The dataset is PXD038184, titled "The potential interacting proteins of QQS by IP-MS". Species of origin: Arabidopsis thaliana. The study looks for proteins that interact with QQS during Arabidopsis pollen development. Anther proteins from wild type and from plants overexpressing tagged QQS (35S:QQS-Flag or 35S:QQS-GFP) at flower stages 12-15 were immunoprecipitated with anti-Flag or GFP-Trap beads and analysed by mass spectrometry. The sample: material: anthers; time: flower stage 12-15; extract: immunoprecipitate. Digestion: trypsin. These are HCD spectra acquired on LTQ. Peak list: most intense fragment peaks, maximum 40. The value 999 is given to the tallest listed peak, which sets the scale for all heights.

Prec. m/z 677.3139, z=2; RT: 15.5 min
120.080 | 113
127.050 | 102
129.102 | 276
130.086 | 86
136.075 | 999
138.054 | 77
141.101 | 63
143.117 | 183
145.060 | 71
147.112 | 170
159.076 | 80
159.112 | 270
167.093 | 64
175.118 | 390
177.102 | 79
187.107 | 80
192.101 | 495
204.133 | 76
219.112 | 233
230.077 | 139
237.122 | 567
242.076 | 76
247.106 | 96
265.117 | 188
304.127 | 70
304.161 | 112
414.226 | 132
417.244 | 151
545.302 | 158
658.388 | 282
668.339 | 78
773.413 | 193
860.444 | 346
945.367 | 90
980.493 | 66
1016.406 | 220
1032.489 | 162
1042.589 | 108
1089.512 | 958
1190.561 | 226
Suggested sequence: YTGD[+57.0215]SDLQLER
Posterior probability: 0.90
Mods: carbamidomethylation on D4; Calculated monoisotopic mass: 1352.6208 Da; Mass error: -5.6 ppm; Bonds covered: 10 of 10; Stretches of unproven order: none
Assignments:
imm Y 136.075
int TG 159.076
y1 175.118
int GD[+57.0215] 230.077
a2 237.122
b2-H2O 247.106
b2 265.117
b3-H2O 304.127
y2 304.161
y3 417.244
y4 545.302
y5 658.388
y6 773.413
y7 860.444
y8 1032.489
y9 1089.512
y10 1190.561